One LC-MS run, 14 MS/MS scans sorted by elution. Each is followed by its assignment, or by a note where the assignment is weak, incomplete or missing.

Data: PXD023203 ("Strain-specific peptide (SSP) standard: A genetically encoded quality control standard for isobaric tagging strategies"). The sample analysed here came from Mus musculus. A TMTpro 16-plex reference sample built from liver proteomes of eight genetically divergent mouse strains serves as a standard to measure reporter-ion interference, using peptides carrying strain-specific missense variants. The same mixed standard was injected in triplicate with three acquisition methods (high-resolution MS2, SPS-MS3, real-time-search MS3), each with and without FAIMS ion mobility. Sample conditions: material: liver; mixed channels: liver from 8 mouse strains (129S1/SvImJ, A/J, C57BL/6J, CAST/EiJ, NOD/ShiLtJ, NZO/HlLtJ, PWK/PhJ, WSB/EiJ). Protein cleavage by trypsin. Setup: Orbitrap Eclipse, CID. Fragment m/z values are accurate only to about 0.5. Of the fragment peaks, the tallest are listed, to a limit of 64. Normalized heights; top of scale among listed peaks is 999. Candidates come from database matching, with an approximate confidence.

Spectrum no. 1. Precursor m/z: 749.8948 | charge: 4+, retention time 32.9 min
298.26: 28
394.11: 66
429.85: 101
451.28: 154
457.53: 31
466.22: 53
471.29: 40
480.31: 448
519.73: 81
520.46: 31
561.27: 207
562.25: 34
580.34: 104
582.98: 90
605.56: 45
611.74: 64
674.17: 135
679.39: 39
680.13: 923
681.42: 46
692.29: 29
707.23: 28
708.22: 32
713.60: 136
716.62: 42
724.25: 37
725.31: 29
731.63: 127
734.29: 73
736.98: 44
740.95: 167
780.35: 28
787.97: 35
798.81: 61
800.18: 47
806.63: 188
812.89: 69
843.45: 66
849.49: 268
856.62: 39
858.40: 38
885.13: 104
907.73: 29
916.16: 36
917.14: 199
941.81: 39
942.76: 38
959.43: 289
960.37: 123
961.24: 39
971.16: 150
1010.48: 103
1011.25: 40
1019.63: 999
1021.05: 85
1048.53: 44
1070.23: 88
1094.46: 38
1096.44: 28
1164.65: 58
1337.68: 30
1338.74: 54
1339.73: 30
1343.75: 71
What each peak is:
451.28: y1
580.34: y2
1164.65: y7
582.98: y7++
856.62: y9++
885.13: y10++
971.16: y12++
1019.63: y13++
680.13: y13+++
1070.23: y14++
561.27: b3
858.40: b6
429.85: b6++
959.43: b7
480.31: b7++
917.14: b13++
1094.46: b16++
1010.48: y13-H2O++
674.17: y13-H2O+++
1021.05: b15-H2O++
960.37: b7 isotope
Peptide: [TMTpro]-GAQPEATPGDGDK[TMTpro]PEETQEK[TMTpro] (99%)
Calculated monoisotopic mass: 2995.5556 Da | Stretches of unproven order: G1-Q3, P4-A6, G9-D10, D12-K13, P14-E16, T17-Q18

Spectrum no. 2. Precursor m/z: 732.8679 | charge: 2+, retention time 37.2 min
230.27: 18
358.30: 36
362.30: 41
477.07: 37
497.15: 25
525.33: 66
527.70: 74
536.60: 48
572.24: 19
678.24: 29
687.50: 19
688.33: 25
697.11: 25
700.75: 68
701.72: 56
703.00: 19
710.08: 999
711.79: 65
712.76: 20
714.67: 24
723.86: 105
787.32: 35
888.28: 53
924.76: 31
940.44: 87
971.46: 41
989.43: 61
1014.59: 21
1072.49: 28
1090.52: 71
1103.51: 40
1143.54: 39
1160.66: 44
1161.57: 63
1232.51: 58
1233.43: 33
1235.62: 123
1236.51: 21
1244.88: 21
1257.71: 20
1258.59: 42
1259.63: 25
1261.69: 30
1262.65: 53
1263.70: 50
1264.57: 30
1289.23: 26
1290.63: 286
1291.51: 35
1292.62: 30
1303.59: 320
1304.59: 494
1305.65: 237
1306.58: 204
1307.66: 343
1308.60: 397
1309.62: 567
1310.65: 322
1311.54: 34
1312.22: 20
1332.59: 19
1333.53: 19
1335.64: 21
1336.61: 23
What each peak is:
940.44: y8
1103.51: y9
362.30: b1
525.33: b2
787.32: b4
989.43: b6
1090.52: b7
1161.57: b8
1290.63: b9
971.46: b6-H2O
1072.49: b7-H2O
1143.54: b8-H2O
1262.65: a9
723.86: precursor-H2O++
1291.51: b9 isotope
Peptide: [TMTpro]-GYS[Formyl]FTTTAER (35%)

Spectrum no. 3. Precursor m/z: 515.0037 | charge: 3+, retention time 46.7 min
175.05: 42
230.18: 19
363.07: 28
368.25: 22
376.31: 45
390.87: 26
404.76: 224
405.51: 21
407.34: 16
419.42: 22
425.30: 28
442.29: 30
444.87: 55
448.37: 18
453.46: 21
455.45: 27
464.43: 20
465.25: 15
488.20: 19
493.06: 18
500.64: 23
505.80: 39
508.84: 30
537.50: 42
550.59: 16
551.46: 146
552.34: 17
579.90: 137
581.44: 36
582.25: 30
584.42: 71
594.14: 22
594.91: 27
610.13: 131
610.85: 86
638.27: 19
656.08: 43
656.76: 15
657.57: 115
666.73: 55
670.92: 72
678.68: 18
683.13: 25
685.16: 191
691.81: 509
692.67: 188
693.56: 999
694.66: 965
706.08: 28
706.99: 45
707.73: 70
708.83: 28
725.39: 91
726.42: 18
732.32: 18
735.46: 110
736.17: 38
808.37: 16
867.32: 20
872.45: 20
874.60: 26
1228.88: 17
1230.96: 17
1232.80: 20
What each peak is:
175.05: y1
442.29: y4
735.46: y7
584.42: y8++
376.31: b1
404.76: b2++
453.46: b3++
551.46: b5++
579.90: b6++
685.16: b8++
425.30: y4-NH3
Peptide: [TMTpro]-AK[TMTpro]PPVGPLR (99%)
Calculated monoisotopic mass: 1541.9903 Da | Stretches of unproven order: P4-V5, P7-L8

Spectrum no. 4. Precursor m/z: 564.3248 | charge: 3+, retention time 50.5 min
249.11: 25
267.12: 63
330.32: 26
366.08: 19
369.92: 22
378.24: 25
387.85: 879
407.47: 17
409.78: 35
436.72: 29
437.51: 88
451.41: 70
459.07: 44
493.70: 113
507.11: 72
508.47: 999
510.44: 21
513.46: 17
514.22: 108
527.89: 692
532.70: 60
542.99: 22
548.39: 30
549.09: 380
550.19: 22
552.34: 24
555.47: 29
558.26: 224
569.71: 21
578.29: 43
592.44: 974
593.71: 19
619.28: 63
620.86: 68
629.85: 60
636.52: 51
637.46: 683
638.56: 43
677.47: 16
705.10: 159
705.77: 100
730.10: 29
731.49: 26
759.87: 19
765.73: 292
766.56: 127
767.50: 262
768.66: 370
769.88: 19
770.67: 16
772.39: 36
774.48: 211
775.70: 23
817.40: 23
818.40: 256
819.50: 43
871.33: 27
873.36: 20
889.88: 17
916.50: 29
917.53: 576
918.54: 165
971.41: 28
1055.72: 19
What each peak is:
451.41: y1
508.47: y2
637.46: y3
774.48: y4
387.85: y4++
437.51: y5++
493.70: y6++
818.40: b5
409.78: b5++
917.53: b6
527.89: b7++
592.44: b8++
620.86: b9++
548.39: a3
558.26: y7++ or b3-H2O
638.56: y3 isotope
819.50: b5 isotope
918.54: b6 isotope
Peptide: [TMTpro]-GVS[Formyl]EIVHEGK[TMTpro] (85%)
Calculated monoisotopic mass: 1689.9547 Da | Stretches of unproven order: G1-E4

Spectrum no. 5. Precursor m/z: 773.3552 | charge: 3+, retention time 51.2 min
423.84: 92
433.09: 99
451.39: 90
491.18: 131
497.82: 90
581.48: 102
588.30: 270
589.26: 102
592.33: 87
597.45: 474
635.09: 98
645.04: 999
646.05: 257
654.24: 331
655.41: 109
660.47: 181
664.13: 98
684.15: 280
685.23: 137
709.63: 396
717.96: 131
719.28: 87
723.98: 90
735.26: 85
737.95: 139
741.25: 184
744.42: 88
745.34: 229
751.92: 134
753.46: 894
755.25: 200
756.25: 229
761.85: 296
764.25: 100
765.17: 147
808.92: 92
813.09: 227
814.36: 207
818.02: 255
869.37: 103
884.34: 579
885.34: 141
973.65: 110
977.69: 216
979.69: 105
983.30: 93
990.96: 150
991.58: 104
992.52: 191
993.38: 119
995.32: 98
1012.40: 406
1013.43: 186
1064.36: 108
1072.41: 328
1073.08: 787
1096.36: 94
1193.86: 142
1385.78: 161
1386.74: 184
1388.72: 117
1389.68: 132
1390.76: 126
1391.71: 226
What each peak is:
684.15: y5
884.34: y7
1012.40: y8
992.52: b6
597.45: b8++
654.24: b9++
717.96: b10++
753.46: b11++
818.02: b12++
869.37: b13++
990.96: b15++
1072.41: b16++
745.34: b4-H2O
588.30: b8-H2O++
645.04: b9-H2O++
744.42: b11-H2O++
808.92: b12-H2O++
685.23: y5 isotope
885.34: y7 isotope
993.38: b6 isotope
1013.43: y8 isotope
Peptide: [TMTpro]-EAEETQNSLQAECDQYR (90%)
Calculated monoisotopic mass: 2317.0453 Da | Stretches of unproven order: E1-Q6, N7-S8, D14-Q15

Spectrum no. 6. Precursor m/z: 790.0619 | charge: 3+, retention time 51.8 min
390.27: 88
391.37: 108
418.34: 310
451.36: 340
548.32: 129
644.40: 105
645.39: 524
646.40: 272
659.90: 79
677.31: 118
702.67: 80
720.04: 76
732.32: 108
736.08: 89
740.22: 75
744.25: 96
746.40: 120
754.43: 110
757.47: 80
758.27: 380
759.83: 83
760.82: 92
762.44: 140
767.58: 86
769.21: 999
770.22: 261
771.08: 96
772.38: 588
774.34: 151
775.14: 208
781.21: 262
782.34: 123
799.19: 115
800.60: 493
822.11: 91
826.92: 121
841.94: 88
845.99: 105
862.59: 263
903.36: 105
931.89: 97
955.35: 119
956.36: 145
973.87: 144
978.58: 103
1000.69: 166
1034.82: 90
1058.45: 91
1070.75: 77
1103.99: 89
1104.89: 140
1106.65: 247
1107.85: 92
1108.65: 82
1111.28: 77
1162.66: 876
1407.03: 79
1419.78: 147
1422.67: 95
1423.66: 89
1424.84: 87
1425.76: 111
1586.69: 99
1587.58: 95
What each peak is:
451.36: y1
548.32: y2
645.39: y3
800.60: y11++
931.89: y13++
769.21: b4
1586.69: b11
862.59: b12++
646.40: y3 isotope
770.22: b4 isotope
1587.58: b11 isotope
Peptide: [TMTpro]-SDFDPGQDT[Formyl]YQHPPK[TMTpro] (35%)

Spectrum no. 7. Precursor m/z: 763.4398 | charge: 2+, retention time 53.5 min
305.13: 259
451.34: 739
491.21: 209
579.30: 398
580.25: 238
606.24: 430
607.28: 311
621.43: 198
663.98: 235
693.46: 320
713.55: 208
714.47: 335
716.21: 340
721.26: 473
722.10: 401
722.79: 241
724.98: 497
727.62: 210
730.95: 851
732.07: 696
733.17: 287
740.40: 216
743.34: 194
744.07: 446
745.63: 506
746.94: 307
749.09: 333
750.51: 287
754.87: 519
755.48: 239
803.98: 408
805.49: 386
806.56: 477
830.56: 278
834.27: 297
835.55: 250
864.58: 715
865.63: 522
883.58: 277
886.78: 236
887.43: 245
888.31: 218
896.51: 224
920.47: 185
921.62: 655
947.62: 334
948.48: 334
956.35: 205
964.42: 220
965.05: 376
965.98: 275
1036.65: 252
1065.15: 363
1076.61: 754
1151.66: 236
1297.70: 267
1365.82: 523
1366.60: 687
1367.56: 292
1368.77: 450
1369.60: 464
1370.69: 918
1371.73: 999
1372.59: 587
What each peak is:
451.34: y1
579.30: y2
805.49: y4
920.47: y5
491.21: b2
606.24: b3
721.26: b4
834.27: b5
Peptide: [TMTpro]-ADDDIIQK[TMTpro] (80%)

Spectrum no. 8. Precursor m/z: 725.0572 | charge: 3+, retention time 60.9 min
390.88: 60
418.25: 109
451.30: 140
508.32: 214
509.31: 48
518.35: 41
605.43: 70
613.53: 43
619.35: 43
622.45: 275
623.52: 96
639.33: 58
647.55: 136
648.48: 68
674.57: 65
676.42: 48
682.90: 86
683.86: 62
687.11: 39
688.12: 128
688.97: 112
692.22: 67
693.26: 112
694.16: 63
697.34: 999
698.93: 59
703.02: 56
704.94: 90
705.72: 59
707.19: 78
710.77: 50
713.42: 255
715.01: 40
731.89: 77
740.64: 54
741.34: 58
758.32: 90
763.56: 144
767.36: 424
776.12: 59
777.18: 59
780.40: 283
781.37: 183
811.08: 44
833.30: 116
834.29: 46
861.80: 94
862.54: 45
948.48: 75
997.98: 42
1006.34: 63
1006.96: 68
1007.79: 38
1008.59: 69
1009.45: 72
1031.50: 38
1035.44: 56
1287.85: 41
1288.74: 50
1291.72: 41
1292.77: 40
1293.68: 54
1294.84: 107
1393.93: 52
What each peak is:
451.30: y1
508.32: y2
622.45: y3
693.26: y4
780.40: y5
613.53: y10++
418.25: b1
948.48: b6
1035.44: b7
619.35: b9++
647.55: b10++
697.34: b11++
833.30: b14++
861.80: b15++
676.42: y4-NH3
731.89: b12-H2O++
767.36: b13-H2O++
509.31: y2 isotope
623.52: y3 isotope
694.16: y4 isotope
781.37: y5 isotope
Peptide: [TMTpro]-ISLSNESSN[Deamidated]GVSANGK[TMTpro] (95%)
Calculated monoisotopic mass: 2172.1519 Da | Stretches of unproven order: S2-E6, S8-N9

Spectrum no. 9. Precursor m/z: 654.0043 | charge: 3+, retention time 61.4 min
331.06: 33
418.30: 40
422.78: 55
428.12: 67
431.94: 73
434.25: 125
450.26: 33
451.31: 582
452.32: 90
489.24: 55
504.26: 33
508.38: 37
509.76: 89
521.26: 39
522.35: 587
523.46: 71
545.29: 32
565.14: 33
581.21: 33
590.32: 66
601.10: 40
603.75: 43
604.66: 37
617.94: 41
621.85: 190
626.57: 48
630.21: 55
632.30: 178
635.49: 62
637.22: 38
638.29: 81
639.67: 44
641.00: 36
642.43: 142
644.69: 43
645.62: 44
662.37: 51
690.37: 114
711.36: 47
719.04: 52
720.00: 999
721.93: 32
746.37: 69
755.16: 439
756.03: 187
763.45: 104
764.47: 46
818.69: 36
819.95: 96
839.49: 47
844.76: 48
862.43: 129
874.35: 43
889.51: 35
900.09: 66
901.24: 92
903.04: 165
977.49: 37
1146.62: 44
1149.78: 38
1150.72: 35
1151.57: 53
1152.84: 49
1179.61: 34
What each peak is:
451.31: y1
522.35: y2
434.25: b1
662.37: b3
862.43: b5
977.49: b6
489.24: b6++
720.00: b10++
755.16: b11++ or y11-H2O++
763.45: b4 or y4-H2O
452.32: y1 isotope
523.46: y2 isotope
Peptide: [TMTpro]-EPMTVS[Formyl]SDQMAK[TMTpro] (85%)
Calculated monoisotopic mass: 1958.9938 Da | Stretches of unproven order: P2-M3, T4-V5, S7-M10

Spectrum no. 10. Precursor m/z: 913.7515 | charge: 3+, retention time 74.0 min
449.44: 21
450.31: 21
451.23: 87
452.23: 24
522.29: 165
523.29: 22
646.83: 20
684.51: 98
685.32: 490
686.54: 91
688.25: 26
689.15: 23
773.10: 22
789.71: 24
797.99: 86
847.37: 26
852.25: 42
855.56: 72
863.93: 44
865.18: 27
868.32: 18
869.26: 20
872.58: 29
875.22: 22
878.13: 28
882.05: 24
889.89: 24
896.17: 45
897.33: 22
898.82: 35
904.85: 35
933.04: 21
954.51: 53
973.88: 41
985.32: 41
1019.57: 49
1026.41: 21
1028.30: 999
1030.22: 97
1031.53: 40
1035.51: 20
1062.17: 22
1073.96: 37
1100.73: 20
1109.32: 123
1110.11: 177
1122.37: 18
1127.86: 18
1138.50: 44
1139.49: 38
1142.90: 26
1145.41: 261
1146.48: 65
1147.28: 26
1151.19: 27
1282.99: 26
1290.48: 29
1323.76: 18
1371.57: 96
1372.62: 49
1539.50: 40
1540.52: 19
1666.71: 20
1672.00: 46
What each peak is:
451.23: y1
522.29: y2
685.32: y3
797.99: y11++
855.56: y12++
1030.22: b8
1145.41: b9
1371.57: b11
1028.30: b17++
1109.32: b18++
452.23: y1 isotope
523.29: y2 isotope
1146.48: b9 isotope
1372.62: b11 isotope
Peptide: EPTMQWQEDPEPEDENVYAK[TMTpro] (90%)
Calculated monoisotopic mass: 2738.2342 Da | Stretches of unproven order: E1-E8, P10-E11, P12-V17

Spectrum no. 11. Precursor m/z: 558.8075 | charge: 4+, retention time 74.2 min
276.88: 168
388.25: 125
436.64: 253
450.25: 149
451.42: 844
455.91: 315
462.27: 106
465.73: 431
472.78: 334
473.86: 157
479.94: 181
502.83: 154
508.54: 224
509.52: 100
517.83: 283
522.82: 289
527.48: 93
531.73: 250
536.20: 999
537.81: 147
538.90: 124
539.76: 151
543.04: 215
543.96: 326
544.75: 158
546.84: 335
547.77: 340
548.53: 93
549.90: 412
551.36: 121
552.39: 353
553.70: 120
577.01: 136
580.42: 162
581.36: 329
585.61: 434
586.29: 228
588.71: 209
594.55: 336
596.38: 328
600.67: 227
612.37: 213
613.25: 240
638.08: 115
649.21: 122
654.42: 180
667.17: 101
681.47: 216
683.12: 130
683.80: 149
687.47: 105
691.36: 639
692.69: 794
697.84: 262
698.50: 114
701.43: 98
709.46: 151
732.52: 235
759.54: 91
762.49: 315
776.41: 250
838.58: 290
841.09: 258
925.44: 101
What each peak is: no assignments
Peptide: none found

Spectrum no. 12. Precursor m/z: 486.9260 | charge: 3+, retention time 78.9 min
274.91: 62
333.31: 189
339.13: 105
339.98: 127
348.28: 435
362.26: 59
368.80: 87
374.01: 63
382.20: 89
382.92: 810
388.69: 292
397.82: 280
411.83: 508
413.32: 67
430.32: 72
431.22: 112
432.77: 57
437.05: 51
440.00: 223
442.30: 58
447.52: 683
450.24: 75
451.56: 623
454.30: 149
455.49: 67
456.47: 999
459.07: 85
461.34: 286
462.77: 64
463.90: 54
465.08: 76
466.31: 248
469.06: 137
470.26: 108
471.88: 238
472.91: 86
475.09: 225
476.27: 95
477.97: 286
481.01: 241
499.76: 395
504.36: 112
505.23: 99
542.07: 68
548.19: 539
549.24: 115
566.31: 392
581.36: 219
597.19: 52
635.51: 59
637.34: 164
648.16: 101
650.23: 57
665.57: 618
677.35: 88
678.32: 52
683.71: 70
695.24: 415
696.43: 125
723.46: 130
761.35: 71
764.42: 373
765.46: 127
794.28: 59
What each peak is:
548.19: y5
695.24: y6
348.28: y6++
794.28: y7
397.82: y7++
362.26: b1
566.31: b3
764.42: b5
382.92: b5++
456.47: b6++
499.76: b7++
637.34: a4
447.52: y8++ or b6-H2O++
481.01: precursor-H2O+++
696.43: y6 isotope
765.46: b5 isotope
Peptide: [TMTpro]-GFGVVFSN[Deamidated]GNR (75%) / [TMTpro]-GFGVVFSNGN[Deamidated]R (20%)

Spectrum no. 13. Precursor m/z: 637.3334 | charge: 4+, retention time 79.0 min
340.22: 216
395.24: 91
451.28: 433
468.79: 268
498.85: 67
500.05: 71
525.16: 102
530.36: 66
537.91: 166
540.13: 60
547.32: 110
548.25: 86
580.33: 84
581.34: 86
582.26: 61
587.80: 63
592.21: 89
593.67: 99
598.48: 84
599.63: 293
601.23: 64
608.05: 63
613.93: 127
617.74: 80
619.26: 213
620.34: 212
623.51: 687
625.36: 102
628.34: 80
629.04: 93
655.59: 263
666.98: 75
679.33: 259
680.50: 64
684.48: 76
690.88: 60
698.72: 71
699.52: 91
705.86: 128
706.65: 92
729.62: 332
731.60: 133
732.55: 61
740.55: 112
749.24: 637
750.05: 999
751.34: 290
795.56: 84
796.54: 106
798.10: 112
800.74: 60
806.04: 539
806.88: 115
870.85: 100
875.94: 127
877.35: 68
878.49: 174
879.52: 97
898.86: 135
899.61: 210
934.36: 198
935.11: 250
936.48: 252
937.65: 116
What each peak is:
451.28: y1
679.33: y3
705.86: y9++
749.24: y10++
806.04: y11++
898.86: y12++
936.48: b5
870.85: b12++
934.36: b13++
623.51: b13+++
601.23: b3-H2O
619.26: b3 or b8++
680.50: y3 isotope
937.65: b5 isotope
Peptide: [TMTpro]-ENAMWLSTIHHDQPMK[TMTpro] (99%)
Calculated monoisotopic mass: 2545.3067 Da | Stretches of unproven order: E1-M4, T8-D12, P14-M15

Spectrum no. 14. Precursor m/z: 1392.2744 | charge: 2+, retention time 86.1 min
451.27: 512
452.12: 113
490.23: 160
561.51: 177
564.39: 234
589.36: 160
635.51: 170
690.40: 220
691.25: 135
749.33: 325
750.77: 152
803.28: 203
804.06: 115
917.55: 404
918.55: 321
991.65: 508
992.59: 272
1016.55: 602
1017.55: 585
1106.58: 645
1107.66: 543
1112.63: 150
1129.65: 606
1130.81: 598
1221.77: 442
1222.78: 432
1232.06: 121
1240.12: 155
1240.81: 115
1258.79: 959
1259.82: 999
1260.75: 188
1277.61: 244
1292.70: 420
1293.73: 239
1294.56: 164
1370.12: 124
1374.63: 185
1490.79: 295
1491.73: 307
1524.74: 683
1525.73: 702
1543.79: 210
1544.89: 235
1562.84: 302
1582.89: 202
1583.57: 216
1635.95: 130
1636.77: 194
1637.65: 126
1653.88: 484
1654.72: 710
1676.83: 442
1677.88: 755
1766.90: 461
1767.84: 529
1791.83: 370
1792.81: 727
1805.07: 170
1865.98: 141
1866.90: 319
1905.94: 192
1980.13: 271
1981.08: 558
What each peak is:
451.27: y1
564.39: y2
635.51: y3
749.33: y4
991.65: y6
1106.58: y7
1221.77: y8
1292.70: y9
1524.74: y11
1653.88: y12
1766.90: y13
1865.98: y14
1980.13: y15
490.23: b3
589.36: b4
690.40: b5
917.55: b7
1016.55: b8
1129.65: b9
1258.79: b10
1490.79: b12
1676.83: b14
1791.83: b15
1636.77: y12-NH3
1112.63: b9-NH3
1240.81: b10-H2O
1543.79: b13-H2O
1544.89: b13-NH3
452.12: y1 isotope
992.59: y6 isotope
1107.66: y7 isotope
1293.73: y9 isotope
1491.73: b12 isotope
1525.73: y11 isotope
1637.65: y12-NH3 isotope
1767.84: y13 isotope
Peptide: [TMTpro]-GAGVTLNVLEMTADDLENALK[TMTpro] isolated at M+1 (85%)
Calculated monoisotopic mass: 2781.5079 Da | Stretches of unproven order: G1-G3, M11-T12, L16-E17